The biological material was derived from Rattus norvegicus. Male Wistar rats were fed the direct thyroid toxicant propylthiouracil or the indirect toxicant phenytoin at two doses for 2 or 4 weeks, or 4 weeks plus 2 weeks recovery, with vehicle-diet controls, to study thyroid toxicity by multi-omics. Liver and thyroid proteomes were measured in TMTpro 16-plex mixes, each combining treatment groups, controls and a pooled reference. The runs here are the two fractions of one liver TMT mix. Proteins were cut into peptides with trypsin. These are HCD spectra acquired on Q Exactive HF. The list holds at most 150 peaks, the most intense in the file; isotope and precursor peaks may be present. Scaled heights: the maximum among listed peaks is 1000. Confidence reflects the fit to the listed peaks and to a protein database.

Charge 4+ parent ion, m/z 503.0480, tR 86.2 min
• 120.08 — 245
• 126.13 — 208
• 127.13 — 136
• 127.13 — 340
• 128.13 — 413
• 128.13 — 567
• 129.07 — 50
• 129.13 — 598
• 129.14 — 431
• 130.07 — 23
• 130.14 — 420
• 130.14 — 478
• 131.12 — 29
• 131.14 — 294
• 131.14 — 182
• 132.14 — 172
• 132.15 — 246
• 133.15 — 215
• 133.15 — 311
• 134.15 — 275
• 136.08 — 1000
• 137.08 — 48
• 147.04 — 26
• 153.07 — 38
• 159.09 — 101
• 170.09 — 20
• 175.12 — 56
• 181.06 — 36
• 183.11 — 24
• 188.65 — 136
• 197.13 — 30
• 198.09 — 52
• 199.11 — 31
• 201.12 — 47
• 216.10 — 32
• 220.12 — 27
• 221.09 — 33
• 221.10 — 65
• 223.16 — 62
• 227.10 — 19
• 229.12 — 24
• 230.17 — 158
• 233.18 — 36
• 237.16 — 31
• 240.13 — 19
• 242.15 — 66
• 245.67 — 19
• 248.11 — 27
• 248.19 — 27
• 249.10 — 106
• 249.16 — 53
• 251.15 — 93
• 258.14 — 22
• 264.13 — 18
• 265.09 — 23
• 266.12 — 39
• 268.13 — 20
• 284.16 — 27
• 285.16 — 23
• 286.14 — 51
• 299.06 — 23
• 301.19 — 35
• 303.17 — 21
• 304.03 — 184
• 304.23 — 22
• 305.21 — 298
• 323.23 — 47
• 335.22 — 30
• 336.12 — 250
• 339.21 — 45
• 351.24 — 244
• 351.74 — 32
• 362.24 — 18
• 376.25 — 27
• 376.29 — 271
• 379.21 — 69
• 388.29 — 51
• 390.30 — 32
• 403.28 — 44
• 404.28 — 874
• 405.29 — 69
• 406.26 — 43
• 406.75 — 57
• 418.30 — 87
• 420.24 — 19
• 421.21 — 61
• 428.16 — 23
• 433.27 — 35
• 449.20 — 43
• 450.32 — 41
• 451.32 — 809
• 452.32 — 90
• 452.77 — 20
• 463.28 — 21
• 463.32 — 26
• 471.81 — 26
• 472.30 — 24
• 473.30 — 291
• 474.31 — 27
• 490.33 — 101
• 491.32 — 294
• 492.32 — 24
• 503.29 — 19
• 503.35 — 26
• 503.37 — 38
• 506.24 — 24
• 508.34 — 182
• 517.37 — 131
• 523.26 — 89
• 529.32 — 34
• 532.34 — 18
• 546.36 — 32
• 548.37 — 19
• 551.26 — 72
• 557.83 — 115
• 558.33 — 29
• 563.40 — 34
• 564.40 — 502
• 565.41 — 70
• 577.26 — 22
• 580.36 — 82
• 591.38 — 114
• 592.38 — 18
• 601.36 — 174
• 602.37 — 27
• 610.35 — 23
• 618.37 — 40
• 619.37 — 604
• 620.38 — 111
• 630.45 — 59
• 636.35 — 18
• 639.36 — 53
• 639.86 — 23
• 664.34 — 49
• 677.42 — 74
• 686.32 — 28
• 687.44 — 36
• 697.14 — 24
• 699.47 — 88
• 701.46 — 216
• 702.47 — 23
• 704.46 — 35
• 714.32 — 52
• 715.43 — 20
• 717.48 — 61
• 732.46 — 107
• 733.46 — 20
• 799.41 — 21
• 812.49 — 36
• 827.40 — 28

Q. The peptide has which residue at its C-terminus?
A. K = lysine.

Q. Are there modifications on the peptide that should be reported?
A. Yes. Reportable: a TMTpro tag on the N-terminus and a TMTpro tag on K12.

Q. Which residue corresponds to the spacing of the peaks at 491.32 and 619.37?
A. That is a gap of 128.05, so it matches glutamine (Q) (residue mass 128.06).

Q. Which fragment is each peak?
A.
  126.13 reporter ion
  127.13 reporter ion
  127.13 reporter ion
  128.13 reporter ion
  128.13 reporter ion
  129.13 reporter ion
  129.14 reporter ion
  130.14 reporter ion
  130.14 reporter ion
  131.14 reporter ion
  131.14 reporter ion
  132.14 reporter ion
  132.15 reporter ion
  133.15 reporter ion
  133.15 reporter ion
  134.15 reporter ion
  136.08 imm. Y
  137.08 imm. Y 13C
  198.09 internal SQ-H2O
  201.12 internal DL-CO
  216.10 internal SQ
  221.09 internal YG
  223.16 internal HL-CO
  229.12 internal DL
  242.15 internal QL
  251.15 internal HL
  266.12 internal QH
  286.14 internal GDL
  305.21 intact tag
  336.12 internal YGD
  351.24 y3²⁺
  351.74 y3²⁺ 13C
  376.29 a1
  379.21 internal LQH
  404.28 b1
  405.29 b1 13C
  406.75 y4-NH3²⁺
  449.20 internal LYGD
  451.32 y1
  452.32 y1 13C
  463.32 a2
  471.81 y5²⁺
  473.30 b2-H2O
  474.31 b2-H2O 13C
  491.32 b2
  492.32 b2 13C
  529.32 y6²⁺
  557.83 y7²⁺
  558.33 y7²⁺ 13C
  564.40 y2
  565.41 y2 13C
  591.38 a3
  592.38 a3 13C
  601.36 b3-H2O
  602.37 b3-H2O 13C
  619.37 b3
  620.38 b3 13C
  639.36 y8²⁺
  639.86 y8²⁺ 13C
  701.46 y3
  702.47 y3 13C
  704.46 a4
  715.43 b4-NH3
  732.46 b4
  733.46 b4 13C
  812.49 y4-NH3

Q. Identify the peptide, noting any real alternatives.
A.
- [TMTpro]-VSQLYGDLQHLK[TMTpro]: 99%

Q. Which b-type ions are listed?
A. b1, b2, b3 and b4.

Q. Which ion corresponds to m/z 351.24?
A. m/z 351.24 is assigned as y3²⁺, that is, the last 3 residues (HLK), charge 2+.

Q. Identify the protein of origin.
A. Succinate dehydrogenase [ubiquinone] flavoprotein subunit, mitochondrial (Sdha, Q920L2), residues 531 to 542.

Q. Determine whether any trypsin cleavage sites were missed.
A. The peptide contains none.